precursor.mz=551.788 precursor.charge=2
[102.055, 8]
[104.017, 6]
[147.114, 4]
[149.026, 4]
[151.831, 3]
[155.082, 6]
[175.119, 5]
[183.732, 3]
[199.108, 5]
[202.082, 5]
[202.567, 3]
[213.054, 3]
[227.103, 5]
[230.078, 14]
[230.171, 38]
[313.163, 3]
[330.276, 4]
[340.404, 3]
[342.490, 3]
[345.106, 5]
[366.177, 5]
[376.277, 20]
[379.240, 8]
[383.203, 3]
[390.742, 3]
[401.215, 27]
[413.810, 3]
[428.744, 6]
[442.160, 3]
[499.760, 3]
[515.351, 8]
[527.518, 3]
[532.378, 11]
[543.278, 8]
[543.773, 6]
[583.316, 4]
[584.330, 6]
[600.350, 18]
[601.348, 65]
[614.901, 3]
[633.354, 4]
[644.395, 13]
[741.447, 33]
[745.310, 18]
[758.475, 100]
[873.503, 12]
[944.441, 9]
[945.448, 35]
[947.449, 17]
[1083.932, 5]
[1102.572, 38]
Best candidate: NDDPERK[+229.1629]
Chance of being right: 0.95
Modifications: a TMT 6/10/11-plex tag on K7; Calculated mass: 1101.5617 Da; Matched intensity: 52%; Bonds covered: 5 of 6; Protein match: Ras-related protein Rab-35 (Rab35, Q6PHN9); Position in protein: 122-128; Organism: Mus musculus
Identified fragments: 102.055: imm(E) | 202.082: a2+ | 213.054: b2-NH3+ | 230.078: b2+ | 230.171: tag ion | 345.106: b3+ | 376.277: y1+ | 383.203: int(PER) | 428.744: y5-NH3++ | 442.160: b4+ | 515.351: y2-NH3+ | 532.378: y2+ | 543.278: p-NH3++ | 644.395: y3-NH3+ | 741.447: y4-NH3+ | 758.475: y4+ | 873.503: y5+ | 1102.572: p+

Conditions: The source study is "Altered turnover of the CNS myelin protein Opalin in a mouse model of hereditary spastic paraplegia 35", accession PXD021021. The sample was taken from Mus musculus. Recorded for this sample: material: brain myelin; mixed conditions: wild type and FA2H knockout at 6, 13 and 17 months. Cleaved with trypsin. What were the spectra measured on? LTQ Orbitrap Velos. The software merged each recognised isotope cluster into one peak at charge 1.